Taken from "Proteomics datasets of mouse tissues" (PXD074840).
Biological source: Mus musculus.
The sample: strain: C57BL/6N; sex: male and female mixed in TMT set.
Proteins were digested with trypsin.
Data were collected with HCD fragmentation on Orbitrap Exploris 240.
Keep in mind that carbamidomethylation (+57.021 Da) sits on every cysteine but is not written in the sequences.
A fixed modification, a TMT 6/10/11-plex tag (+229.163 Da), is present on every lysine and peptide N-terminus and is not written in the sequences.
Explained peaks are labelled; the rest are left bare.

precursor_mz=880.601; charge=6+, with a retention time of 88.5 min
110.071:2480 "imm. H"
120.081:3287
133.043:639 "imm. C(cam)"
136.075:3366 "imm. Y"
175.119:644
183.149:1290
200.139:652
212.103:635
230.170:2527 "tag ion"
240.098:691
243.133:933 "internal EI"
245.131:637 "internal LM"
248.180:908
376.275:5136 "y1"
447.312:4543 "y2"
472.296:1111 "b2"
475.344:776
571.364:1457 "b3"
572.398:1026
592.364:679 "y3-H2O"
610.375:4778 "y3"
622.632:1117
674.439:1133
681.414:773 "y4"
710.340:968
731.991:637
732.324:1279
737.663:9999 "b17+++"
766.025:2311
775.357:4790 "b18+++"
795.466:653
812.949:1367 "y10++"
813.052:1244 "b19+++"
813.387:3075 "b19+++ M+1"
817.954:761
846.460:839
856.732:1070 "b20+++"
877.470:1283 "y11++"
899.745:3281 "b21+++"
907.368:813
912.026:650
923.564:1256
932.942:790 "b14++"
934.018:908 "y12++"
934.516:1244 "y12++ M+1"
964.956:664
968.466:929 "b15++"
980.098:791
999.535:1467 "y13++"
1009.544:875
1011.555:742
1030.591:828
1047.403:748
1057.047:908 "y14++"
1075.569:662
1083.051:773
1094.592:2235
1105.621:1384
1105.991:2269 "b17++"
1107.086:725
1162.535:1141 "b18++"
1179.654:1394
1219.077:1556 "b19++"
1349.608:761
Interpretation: EIVPYNMAHNAEHEACDLLMEIEQVDMLEKDIDENAYAK
Estimated probability: 99%
Theoretical neutral mass: 5277.5587 Da
Explained intensity: 66%
Cleavages seen: 18 of 38
Species: Mus musculus
Order taken from the database: E1-I2, P4-E14, C16-D17, I22-V25, K30-N35